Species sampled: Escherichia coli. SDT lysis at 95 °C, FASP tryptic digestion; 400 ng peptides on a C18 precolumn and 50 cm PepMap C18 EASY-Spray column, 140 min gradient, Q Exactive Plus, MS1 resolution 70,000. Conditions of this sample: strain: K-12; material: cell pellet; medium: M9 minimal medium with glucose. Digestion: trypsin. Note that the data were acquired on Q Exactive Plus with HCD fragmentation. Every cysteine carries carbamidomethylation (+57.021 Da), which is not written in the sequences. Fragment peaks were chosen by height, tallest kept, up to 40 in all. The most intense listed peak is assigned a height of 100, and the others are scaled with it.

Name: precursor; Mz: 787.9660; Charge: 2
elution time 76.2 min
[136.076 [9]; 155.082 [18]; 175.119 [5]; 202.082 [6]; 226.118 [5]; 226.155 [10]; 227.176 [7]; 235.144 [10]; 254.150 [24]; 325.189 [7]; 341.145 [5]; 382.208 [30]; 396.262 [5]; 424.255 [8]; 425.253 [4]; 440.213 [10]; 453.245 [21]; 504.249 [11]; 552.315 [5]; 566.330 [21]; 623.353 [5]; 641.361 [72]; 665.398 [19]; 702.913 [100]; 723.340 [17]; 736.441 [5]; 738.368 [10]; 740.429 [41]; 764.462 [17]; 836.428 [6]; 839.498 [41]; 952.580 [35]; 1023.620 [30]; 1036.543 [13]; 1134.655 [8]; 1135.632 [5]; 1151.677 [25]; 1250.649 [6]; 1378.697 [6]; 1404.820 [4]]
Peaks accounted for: 641.361 [y_7], 740.429 [y_8 +V], 839.498 [y_9 +V], 952.580 [y_10 +L], 1023.620 [y_11 +A], 1151.677 [y_12 +Q], 1404.820 [y_15 +PGV], 702.913 [y_15^2+], 325.189 [b_4], 424.255 [b_5 +V], 552.315 [b_6 +Q], 623.353 [b_7 +A], 736.441 [b_8 +L], 1134.655 [y_12-17], 396.262 [a_5], 155.082 [internal-PG], 202.082 [internal-GSG], 226.118 [internal-APG], 254.150 [internal-PGV], 382.208 [internal-PGVQ], 453.245 [internal-PGVQA], 566.330 [internal-PGVQAL]
Sequences that fit:
1. VAPGVQALVVPGSGPVK, 99%
Modifications: none
Calculated mass: 1573.9192 Da
Precursor mass error: -1.1 ppm
Intensity explained: 75%
Bonds covered: 8 of 16
Source protein: 3-isopropylmalate dehydratase large subunit (leuC, Q8XA00)
Position in protein: 367-383
Taxon: Escherichia coli
Observed mass: 1573.917 Da
Order not fixed by the main ion series: V1-A2, P3-G4, P11-K17
Probably co-isolated: VPQDVSLIGYDNVR (2+), giving 175.119 [y_1], 440.213 [b_4], 723.340 [y_6], 836.428 [y_7], 1036.543 [y_9], 1378.697 [y_12]